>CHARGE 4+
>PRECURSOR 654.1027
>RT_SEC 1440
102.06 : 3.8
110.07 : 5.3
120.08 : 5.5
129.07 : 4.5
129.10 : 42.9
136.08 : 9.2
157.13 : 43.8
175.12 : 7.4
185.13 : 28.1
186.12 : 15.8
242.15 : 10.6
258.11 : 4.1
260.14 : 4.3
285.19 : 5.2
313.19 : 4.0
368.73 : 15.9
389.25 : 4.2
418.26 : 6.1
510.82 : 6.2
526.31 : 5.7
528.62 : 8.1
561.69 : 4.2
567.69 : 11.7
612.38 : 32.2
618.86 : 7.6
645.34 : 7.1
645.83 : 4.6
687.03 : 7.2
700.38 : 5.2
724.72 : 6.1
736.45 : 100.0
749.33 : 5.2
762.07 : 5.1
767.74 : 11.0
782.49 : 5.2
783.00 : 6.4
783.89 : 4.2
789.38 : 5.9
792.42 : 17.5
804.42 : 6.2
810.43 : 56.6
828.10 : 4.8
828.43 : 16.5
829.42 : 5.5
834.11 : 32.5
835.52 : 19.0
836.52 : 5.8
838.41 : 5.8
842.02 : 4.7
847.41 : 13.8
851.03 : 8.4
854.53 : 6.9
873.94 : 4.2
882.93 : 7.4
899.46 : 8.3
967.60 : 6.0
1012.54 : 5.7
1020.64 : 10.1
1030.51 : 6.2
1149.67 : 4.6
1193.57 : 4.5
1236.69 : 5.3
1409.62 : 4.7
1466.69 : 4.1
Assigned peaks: {"175.12": "y1", "389.25": "y3", "526.31": "y4", "736.45": "y6", "368.73": "y6 2+", "835.52": "y7", "418.26": "y7 2+", "1020.64": "y9", "510.82": "y9 2+", "1149.67": "y10", "1236.69": "y11", "618.86": "y11 2+", "700.38": "y12 2+", "687.03": "y17 3+", "724.72": "y18 3+", "767.74": "y19 3+", "810.43": "y21 3+", "834.11": "y22 3+", "185.13": "b2", "242.15": "b3", "313.19": "b4", "1012.54": "b10", "186.12": "y3-H2O 2+", "792.42": "y13-H2O 2+", "157.13": "a2", "285.19": "a4", "129.07": "internal AG", "258.11": "internal GAE", "102.06": "imm(E)", "110.07": "imm(H)", "136.08": "imm(Y)"}
Shortlist:
1) LAGAEIARTEW[Oxidation]YSEGKVPLHTLR | good
Monoisotopic mass: 2612.3711 Da | Precursor mass error: +4.1 ppm | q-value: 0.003 | Measured neutral mass: 2612.382 Da

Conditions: The sample derives from Desulfofundulus sp. TPOSR. Sample conditions: strain: TPOSR (DSM 110707); genome: GCF_011393055.1; material: cells; treatment: lactate (20 mM) as electron donor; time: mid-exponential phase. The sample was digested using trypsin. Recorded with HCD fragmentation (instrument: Orbitrap Exploris 480).